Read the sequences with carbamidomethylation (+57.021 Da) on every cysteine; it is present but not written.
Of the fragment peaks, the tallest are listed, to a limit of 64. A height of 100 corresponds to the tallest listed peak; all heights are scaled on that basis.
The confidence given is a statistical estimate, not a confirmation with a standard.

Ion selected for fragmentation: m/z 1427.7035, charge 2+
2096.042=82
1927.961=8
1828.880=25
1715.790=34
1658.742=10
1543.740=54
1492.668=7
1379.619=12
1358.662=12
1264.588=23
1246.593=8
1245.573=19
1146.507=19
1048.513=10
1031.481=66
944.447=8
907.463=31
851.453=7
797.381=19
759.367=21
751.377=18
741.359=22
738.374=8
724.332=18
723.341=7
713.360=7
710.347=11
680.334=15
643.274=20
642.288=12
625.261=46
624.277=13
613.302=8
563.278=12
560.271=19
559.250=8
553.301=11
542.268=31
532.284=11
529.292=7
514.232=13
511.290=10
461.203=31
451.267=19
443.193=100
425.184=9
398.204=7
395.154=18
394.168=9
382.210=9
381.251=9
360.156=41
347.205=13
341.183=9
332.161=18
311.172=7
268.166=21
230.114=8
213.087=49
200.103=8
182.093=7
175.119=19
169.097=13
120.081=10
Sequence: QAPDFTVPAVLGDGQIVDSFSFSEATR
Conf.: 99%
PTMs: none
Formula: C127H192N32O43
Matched intensity: 60%
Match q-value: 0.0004
Residues whose order the peaks leave open: Q1-A2, P3-F5, T6-V7, P8-A9, G12-D13, G14-Q15, S23-E24, A25-T26
Assignments:
2096.042=82 = y20
1927.961=8 = y18
1828.880=25 = y17
1715.790=34 = y16
1658.742=10 = unassigned
1543.740=54 = y14
1492.668=7 = unassigned
1379.619=12 = unassigned
1358.662=12 = y12
1264.588=23 = unassigned
1246.593=8 = unassigned
1245.573=19 = y11
1146.507=19 = y10
1048.513=10 = y20 2+
1031.481=66 = y9
944.447=8 = y8
907.463=31 = unassigned
851.453=7 = unassigned
797.381=19 = y7
759.367=21 = b7
751.377=18 = unassigned
741.359=22 = b7-H2O
738.374=8 = unassigned
724.332=18 = unassigned
723.341=7 = unassigned
713.360=7 = unassigned
710.347=11 = y6
680.334=15 = unassigned
643.274=20 = b6-NH3
642.288=12 = b6-H2O
625.261=46 = unassigned
624.277=13 = unassigned
613.302=8 = unassigned
563.278=12 = y5
560.271=19 = internal PDFTV
559.250=8 = b5
553.301=11 = internal PAVLGD
542.268=31 = unassigned
532.284=11 = unassigned
529.292=7 = unassigned
514.232=13 = unassigned
511.290=10 = unassigned
461.203=31 = internal PDFT
451.267=19 = unassigned
443.193=100 = unassigned
425.184=9 = unassigned
398.204=7 = unassigned
395.154=18 = b4-NH3
394.168=9 = b4-H2O
382.210=9 = unassigned
381.251=9 = internal PAVL
360.156=41 = internal PDF
347.205=13 = y3
341.183=9 = unassigned
332.161=18 = unassigned
311.172=7 = unassigned
268.166=21 = internal VPA
230.114=8 = unassigned
213.087=49 = internal PD
200.103=8 = b2
182.093=7 = b2-H2O
175.119=19 = y1
169.097=13 = internal AP
120.081=10 = F immonium

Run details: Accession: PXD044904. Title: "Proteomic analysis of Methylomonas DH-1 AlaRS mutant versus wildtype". The sample was taken from Methylomonas sp. Recorded for this sample: strain: DH-1; material: cells; medium: nitrate mineral salts medium with 20% methane. Proteolysis was carried out with trypsin. Run on Q Exactive Plus, fragmented with HCD.